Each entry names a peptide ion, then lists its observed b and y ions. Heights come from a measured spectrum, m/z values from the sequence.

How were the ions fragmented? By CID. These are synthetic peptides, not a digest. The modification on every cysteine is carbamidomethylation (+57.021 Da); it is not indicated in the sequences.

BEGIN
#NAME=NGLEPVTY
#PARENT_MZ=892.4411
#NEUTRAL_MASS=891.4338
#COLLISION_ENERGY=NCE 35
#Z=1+
mass/charge,I(rel),assignment
479.250,1.00,y4+
711.367,0.38,b7+
610.320,0.19,b6+
608.293,0.10,y5+
283.129,0.09,y2+
414.198,0.09,b4+
285.156,0.02,b3+
721.377,0.02,y6+
511.251,0.01,b5+
778.398,0.01,y7+
END

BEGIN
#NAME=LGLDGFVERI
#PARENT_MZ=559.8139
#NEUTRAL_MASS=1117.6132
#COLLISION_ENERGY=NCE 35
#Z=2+
mass/charge,I(rel),assignment
720.404,1.00,y6+
516.314,0.86,y4+
835.431,0.65,y7+
494.267,0.54,b9++
399.224,0.52,b4+
417.246,0.40,y3+
663.382,0.32,y5+
474.761,0.29,y8++
503.272,0.23,y9++
1005.536,0.17,y9+
288.203,0.15,y2+
603.314,0.15,b6+
284.197,0.14,b3+
702.382,0.14,b7+
948.515,0.14,y8+
418.219,0.09,y7++
456.245,0.08,b5+
987.526,0.07,b9+
332.195,0.05,y5++
831.425,0.05,b8+
171.113,0.03,b2+
360.706,0.03,y6++
END

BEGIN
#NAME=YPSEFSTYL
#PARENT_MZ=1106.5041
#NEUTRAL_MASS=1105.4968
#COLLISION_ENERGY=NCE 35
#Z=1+
mass/charge,I(rel),assignment
975.409,1.00,b8+
624.266,0.51,b5+
812.346,0.46,b7+
711.298,0.27,b6+
477.198,0.23,b4+
943.441,0.21,y8+
759.356,0.15,y6+
630.313,0.12,y5+
348.155,0.04,b3+
396.213,0.04,y3+
483.245,0.02,y4+
846.388,0.01,y7+
END

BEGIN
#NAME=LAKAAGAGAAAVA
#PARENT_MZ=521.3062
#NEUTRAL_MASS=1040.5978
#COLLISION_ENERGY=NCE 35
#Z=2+
mass/charge,I(rel),assignment
476.782,1.00,b12++
427.248,0.40,b11++
853.489,0.36,b11+
455.298,0.14,b5+
512.319,0.10,b6+
640.378,0.09,b8+
782.452,0.09,b10+
583.356,0.08,b7+
587.315,0.08,y8+
313.223,0.07,b3+
189.123,0.06,y2+
711.415,0.06,b9+
857.484,0.06,y11+
384.261,0.04,b4+
391.730,0.04,b10++
459.256,0.04,y6+
729.389,0.03,y10+
260.160,0.02,y3+
464.764,0.02,y12++
658.352,0.02,y9+
185.128,0.01,b2+
331.198,0.01,y4+
429.246,0.01,y11++
END

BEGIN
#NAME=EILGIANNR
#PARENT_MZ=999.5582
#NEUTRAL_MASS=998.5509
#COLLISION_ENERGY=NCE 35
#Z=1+
mass/charge,I(rel),assignment
870.516,1.00,y8+
644.347,0.12,y6+
413.239,0.09,b4+
757.432,0.09,y7+
474.242,0.08,y4+
526.324,0.05,b5+
587.326,0.05,y5+
597.361,0.04,b6+
403.205,0.03,y3+
711.404,0.03,b7+
825.446,0.03,b8+
356.218,0.02,b3+
289.162,0.01,y2+
END

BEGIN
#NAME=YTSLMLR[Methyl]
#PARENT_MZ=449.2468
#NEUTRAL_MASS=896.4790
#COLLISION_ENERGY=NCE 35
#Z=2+
mass/charge,I(rel),assignment
633.375,1.00,y5+
265.118,0.40,b2+
433.259,0.18,y3+
546.343,0.09,y4+
302.219,0.06,y2+
734.423,0.06,y6+
189.135,0.04,y1+
317.191,0.02,y5++
465.234,0.02,b4+
596.275,0.02,b5+
709.359,0.02,b6+
352.150,0.01,b3+
END

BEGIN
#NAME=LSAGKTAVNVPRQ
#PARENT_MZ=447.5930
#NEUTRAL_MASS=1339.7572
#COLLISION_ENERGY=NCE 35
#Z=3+
mass/charge,I(rel),assignment
570.828,1.00,y11++
400.230,0.59,y3+
614.344,0.41,y12++
535.309,0.22,y10++
201.123,0.19,b2+
421.740,0.17,b9++
471.274,0.14,b10++
613.342,0.14,y5+
457.277,0.10,b5+
842.473,0.09,b9+
499.299,0.08,y4+
364.719,0.07,b8++
728.430,0.05,b8+
356.709,0.04,y6++
597.851,0.04,b12++
307.174,0.03,y5++
629.362,0.03,b7+
315.184,0.02,b7++
392.227,0.02,y7++
506.799,0.02,y9++
519.801,0.02,b11++
558.325,0.02,b6+
712.410,0.02,y6+
272.160,0.01,b3+
329.182,0.01,b4+
941.541,0.01,b10+
END